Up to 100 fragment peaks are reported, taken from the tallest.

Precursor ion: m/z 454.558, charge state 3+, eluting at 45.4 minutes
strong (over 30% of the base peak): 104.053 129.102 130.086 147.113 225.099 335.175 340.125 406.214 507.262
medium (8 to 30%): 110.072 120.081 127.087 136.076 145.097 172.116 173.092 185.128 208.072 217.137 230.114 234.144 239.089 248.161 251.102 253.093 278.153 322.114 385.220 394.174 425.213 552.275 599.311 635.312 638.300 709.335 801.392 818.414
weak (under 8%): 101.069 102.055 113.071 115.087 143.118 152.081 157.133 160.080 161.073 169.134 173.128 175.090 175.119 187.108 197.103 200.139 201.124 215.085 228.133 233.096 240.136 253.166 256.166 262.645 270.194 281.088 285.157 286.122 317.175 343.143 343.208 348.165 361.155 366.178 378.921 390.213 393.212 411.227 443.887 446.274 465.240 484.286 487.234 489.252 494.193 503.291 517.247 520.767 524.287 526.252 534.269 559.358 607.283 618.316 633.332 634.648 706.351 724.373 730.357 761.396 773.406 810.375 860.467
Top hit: SHDLVTAMTAGMK [0.99]
Modified residues: none
Formula: C56H96N16O19S2
Intensity explained: 64%
Observed mass: 1360.652 Da
Assignments: 147.113 (y1 +K), 278.153 (y2 +M), 335.175 (y3 +G), 406.214 (y4 +A), 507.262 (y5 +T), 638.300 (y6 +M), 709.335 (y7 +A), 810.375 (y8 +T), 225.099 (b2 +SH), 340.125 (b3 +D), 552.275 (b5 +LV), 129.102 (y1-18), 130.086 (y1-17), 489.252 (y5-18), 322.114 (b3-18), 534.269 (b5-18), 635.312 (b6-18), 706.351 (b7-18), 197.103 (a2), 145.097 (internal-TA-28), 173.092 (internal-TA), 173.128 (internal-VT-28), 201.124 (internal-VT), 215.085 (internal-MT-18), 230.114 (internal-TAG), 233.096 (internal-MT), 253.093 (internal-HD), 361.155 (internal-MTAG), 366.178 (internal-HDL), 104.053 (immonium M), 110.072 (immonium H)
Probable second peptide in the scan: IRDVDMAKEMVDYTK/4 at m/z 454.23, with 248.161 (y2), 270.194 (b2), 385.220 (b3), 411.227 (y3), 484.286 (b4), 526.252 (y4), 599.311 (b5), 730.357 (b6), 801.392 (b7)

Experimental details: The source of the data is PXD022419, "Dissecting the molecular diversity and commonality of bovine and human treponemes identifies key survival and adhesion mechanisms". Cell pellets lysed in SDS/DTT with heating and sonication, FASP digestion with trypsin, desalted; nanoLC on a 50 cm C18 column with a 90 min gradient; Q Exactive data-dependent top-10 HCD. Experimental condition: material: cell pellet. Proteolytic enzyme: trypsin. The instrument used was Q Exactive.